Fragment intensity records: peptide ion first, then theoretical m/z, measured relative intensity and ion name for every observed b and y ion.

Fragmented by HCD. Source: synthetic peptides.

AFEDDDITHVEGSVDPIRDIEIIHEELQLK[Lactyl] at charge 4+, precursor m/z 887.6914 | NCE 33
Mz 110.071 Int 33 "y1 2+"
Mz 219.113 Int 100 "b2"
Mz 348.155 Int 12 "b3"
Mz 463.182 Int 8 "b4"
Mz 640.026 Int 16 "y15 3+"
Mz 693.236 Int 8 "b6"
Mz 759.409 Int 38 "y19 3+"
Mz 802.423 Int 9 "y20 3+"
Mz 835.446 Int 8 "y21 3+"
Mz 881.133 Int 35 "y22 3+"
Mz 907.368 Int 9 "b8"
Mz 914.815 Int 21 "y23 3+"
Mz 959.536 Int 24 "y15 2+"
Mz 990.852 Int 11 "y25 3+"
Mz 1029.194 Int 14 "y26 3+"
Mz 1044.427 Int 8 "b9"
Mz 1067.537 Int 57 "y27 3+"
Mz 1110.544 Int 88 "b29 3+"
Mz 1110.551 Int 88 "y28 3+"
Mz 1203.132 Int 51 "y20 2+"
Mz 1252.666 Int 51 "y21 2+"
Mz 1321.195 Int 25 "y22 2+"
Mz 1371.719 Int 17 "y23 2+"

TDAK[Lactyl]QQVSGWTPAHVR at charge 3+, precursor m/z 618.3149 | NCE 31
Mz 175.119 Int 34 "y1"
Mz 206.127 Int 3 "y3 2+"
Mz 217.082 Int 39 "b2"
Mz 274.187 Int 5 "y2"
Mz 290.172 Int 21 "y5 2+"
Mz 308.650 Int 7 "b5 2+"
Mz 340.696 Int 4 "y6 2+"
Mz 372.680 Int 3 "b6 2+"
Mz 411.246 Int 9 "y3"
Mz 433.735 Int 1 "y7 2+"
Mz 462.246 Int 8 "y8 2+"
Mz 482.283 Int 8 "y4"
Mz 488.235 Int 11 "b4"
Mz 494.241 Int 2 "b9 2+"
Mz 505.762 Int 2 "y9 2+"
Mz 579.336 Int 100 "y5"
Mz 587.280 Int 2 "b10 2+"
Mz 616.294 Int 12 "b5"
Mz 680.384 Int 26 "y6"
Mz 683.355 Int 2 "y12 2+"
Mz 744.352 Int 14 "b6"
Mz 783.413 Int 2 "y13 2+"
Mz 818.931 Int 2 "y14 2+"
Mz 843.421 Int 5 "b7"
Mz 866.463 Int 6 "y7"
Mz 923.485 Int 23 "y8"
Mz 1010.517 Int 31 "y9"
Mz 1109.585 Int 8 "y10"
Mz 1173.553 Int 1 "b10"
Mz 1237.644 Int 3 "y11"
Mz 1365.702 Int 2 "y12"

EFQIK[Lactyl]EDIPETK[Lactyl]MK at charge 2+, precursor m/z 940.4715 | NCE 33
Mz 147.113 Int 8 "y1"
Mz 277.118 Int 6 "b2"
Mz 278.153 Int 7 "y2"
Mz 405.177 Int 30 "b3"
Mz 478.269 Int 12 "y3"
Mz 518.261 Int 5 "b4"
Mz 579.317 Int 18 "y4"
Mz 805.412 Int 100 "y6"
Mz 918.496 Int 19 "y7"
Mz 1033.523 Int 12 "y8"
Mz 1162.566 Int 29 "y9"
Mz 1362.682 Int 22 "y10"
Mz 1475.766 Int 6 "y11"

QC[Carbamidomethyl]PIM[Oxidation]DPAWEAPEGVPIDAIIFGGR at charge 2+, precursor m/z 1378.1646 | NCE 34
Mz 175.119 Int 11 "y1"
Mz 232.140 Int 3 "y2"
Mz 289.162 Int 17 "y3"
Mz 436.230 Int 32 "y4"
Mz 499.233 Int 3 "b4"
Mz 549.314 Int 26 "y5"
Mz 646.269 Int 3 "b5"
Mz 662.398 Int 10 "y6"
Mz 733.436 Int 100 "y7"
Mz 848.462 Int 8 "y8"
Mz 1058.599 Int 94 "y10"
Mz 1157.668 Int 6 "y11"
Mz 1214.689 Int 28 "y12"
Mz 1343.732 Int 4 "y13"
Mz 1440.785 Int 89 "y14"
Mz 1511.822 Int 47 "y15"
Mz 1640.864 Int 21 "y16"
Mz 1826.944 Int 9 "y17"
Mz 1995.033 Int 18 "y19"

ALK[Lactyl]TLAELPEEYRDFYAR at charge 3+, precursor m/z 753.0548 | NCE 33
Mz 175.119 Int 51 "y1"
Mz 185.128 Int 19 "b2"
Mz 246.156 Int 3 "y2"
Mz 385.245 Int 27 "b3"
Mz 409.219 Int 3 "y3"
Mz 486.292 Int 8 "b4"
Mz 495.743 Int 10 "y7 2+"
Mz 556.288 Int 26 "y4"
Mz 560.265 Int 6 "y8 2+"
Mz 671.315 Int 6 "y5"
Mz 673.312 Int 21 "y10 2+"
Mz 729.854 Int 34 "y11 2+"
Mz 794.376 Int 27 "y12 2+"
Mz 829.894 Int 63 "y13 2+"
Mz 886.436 Int 61 "y14 2+"
Mz 936.960 Int 100 "y15 2+"
Mz 990.479 Int 5 "y7"
Mz 1037.018 Int 27 "y16 2+"
Mz 1119.522 Int 4 "y8"
Mz 1345.617 Int 3 "y10"

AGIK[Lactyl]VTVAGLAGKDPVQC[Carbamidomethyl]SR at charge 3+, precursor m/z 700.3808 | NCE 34
Mz 129.066 Int 11 "b2"
Mz 175.119 Int 31 "y1"
Mz 242.150 Int 54 "b3"
Mz 262.151 Int 9 "y2"
Mz 371.229 Int 59 "b7 2+"
Mz 442.266 Int 100 "b4"
Mz 523.756 Int 10 "y9 2+"
Mz 541.334 Int 25 "b5"
Mz 644.327 Int 17 "y12 2+"
Mz 869.509 Int 8 "b9"
Mz 1014.549 Int 7 "y19 2+"
Mz 1046.505 Int 24 "y9"
Mz 1287.647 Int 19 "y12"

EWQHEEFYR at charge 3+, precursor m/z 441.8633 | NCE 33
Mz 175.119 Int 76 "y1"
Mz 316.129 Int 3 "b2"
Mz 338.182 Int 61 "y2"
Mz 440.701 Int 42 "y6 2+"
Mz 485.251 Int 71 "y3"
Mz 581.247 Int 4 "b4"
Mz 614.293 Int 65 "y4"
Mz 743.336 Int 100 "y5"
Mz 880.395 Int 15 "y6"

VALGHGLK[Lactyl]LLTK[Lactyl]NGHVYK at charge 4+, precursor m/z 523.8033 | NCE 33
Mz 147.113 Int 41 "y1"
Mz 171.113 Int 59 "b2"
Mz 302.166 Int 6 "y5 2+"
Mz 310.176 Int 49 "y2"
Mz 359.188 Int 3 "y6 2+"
Mz 409.245 Int 18 "y3"
Mz 424.753 Int 4 "b8 2+"
Mz 459.246 Int 15 "y7 2+"
Mz 478.277 Int 16 "b5"
Mz 509.769 Int 28 "y8 2+"
Mz 535.299 Int 5 "b6"
Mz 546.303 Int 12 "y4"
Mz 566.311 Int 14 "y9 2+"
Mz 584.665 Int 10 "y14 3+"
Mz 603.325 Int 31 "y5"
Mz 603.672 Int 6 "y15 3+"
Mz 622.854 Int 7 "y10 2+"
Mz 641.367 Int 5 "y16 3+"
Mz 648.383 Int 10 "b7"
Mz 665.046 Int 5 "y17 3+"
Mz 717.368 Int 81 "y6"
Mz 779.454 Int 10 "y12 2+"
Mz 807.964 Int 7 "y13 2+"
Mz 848.499 Int 15 "b8"
Mz 876.494 Int 5 "y14 2+"
Mz 917.484 Int 64 "y7"
Mz 961.583 Int 9 "b9"
Mz 1018.532 Int 100 "y8"
Mz 1131.616 Int 35 "y9"
Mz 1244.700 Int 10 "y10"

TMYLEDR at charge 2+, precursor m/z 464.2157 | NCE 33
Mz 175.119 Int 31 "y1"
Mz 233.095 Int 15 "b2"
Mz 290.146 Int 18 "y2"
Mz 348.172 Int 1 "y5 2+"
Mz 396.159 Int 1 "b3"
Mz 419.188 Int 15 "y3"
Mz 532.273 Int 32 "y4"
Mz 695.336 Int 100 "y5"
Mz 826.376 Int 9 "y6"